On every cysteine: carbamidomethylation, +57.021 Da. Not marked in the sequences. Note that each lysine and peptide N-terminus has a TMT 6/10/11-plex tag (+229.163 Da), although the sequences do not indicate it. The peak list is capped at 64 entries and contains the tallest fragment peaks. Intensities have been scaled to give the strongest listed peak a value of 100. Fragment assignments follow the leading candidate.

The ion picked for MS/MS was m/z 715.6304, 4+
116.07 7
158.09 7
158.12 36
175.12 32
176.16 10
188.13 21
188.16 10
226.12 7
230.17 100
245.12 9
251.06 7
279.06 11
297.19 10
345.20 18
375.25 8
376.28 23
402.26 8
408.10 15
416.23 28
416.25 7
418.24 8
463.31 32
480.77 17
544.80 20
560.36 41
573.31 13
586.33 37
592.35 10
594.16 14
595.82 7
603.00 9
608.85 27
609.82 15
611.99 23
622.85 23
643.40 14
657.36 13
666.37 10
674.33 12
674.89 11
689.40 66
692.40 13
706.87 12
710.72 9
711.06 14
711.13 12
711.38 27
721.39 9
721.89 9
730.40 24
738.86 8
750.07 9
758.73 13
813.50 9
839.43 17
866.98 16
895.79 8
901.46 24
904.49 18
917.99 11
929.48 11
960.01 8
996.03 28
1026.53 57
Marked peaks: 175.12 (y1), 418.24 (y4), 586.33 (y6), 929.48 (y10), 1026.53 (y11), 692.40 (y12++), 345.20 (b1), 416.25 (b3++), 480.77 (b4++), 609.82 (b6++), 674.33 (b7++), 738.86 (b8++), 611.99 (b9+++), 758.73 (b14+++), 158.09 (y1-NH3), 245.12 (y2-NH3), 711.13 (p-H2O++++), 711.38 (p-NH3++++), 226.12 (internal PAG), 230.17 (whole tag)
What it could be:
1. DKEEEEEEKPGTGQPAGVSR - 0.99
Modifications: only the fixed ones | Molecular formula: C112[13C]12H202N29[15N]3O44 | Monoisotopic mass: 2858.4866 Da | Matched intensity: 37% | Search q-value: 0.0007 | From protein: Beta-gamma crystallin domain containing 3 (Crybg3, A0A338P6N4)

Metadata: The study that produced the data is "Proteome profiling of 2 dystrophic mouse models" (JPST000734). The sample was taken from Mus musculus. Experimental condition: strain: C57BL/6 background; material: tibialis anterior muscle; health: mixed: healthy and Duchenne muscular dystrophy models; multiplexed genotypes: wild type, mdx, mdx52 (3 mice each); fraction: IEF fraction 42. Digestion protease: trypsin. Data were collected with HCD fragmentation on Q Exactive.